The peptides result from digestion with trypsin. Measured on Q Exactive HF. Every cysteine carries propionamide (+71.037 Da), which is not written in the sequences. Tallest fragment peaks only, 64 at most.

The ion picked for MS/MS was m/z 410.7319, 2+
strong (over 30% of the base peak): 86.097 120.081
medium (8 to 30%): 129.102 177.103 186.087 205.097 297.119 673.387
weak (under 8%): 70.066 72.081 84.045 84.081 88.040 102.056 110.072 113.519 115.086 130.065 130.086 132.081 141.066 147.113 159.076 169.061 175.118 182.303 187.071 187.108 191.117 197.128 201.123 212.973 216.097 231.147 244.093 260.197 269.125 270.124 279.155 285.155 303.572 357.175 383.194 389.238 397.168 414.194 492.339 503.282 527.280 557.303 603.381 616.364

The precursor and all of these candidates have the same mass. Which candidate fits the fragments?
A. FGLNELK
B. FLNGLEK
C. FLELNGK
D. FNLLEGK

A
Totals of matched b and y ions: 7 for A, 3 for B, 3 for C and 2 for D.

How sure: near certain, 99%
Ions assigned: 84.045 immonium E-H2O | 84.081 immonium K-NH3 | 86.097 immonium L/I | 102.056 immonium E | 120.081 immonium F | 129.102 y1-H2O | 130.086 y1-NH3 | 147.113 y1 | 177.103 a2 | 205.097 b2 | 216.097 NE-CO internal | 244.093 NE internal | 260.197 y2 | 285.155 GLN internal | 357.175 LNE internal | 389.238 y3 | 414.194 GLNE internal | 503.282 y4 | 616.364 y5 | 673.387 y6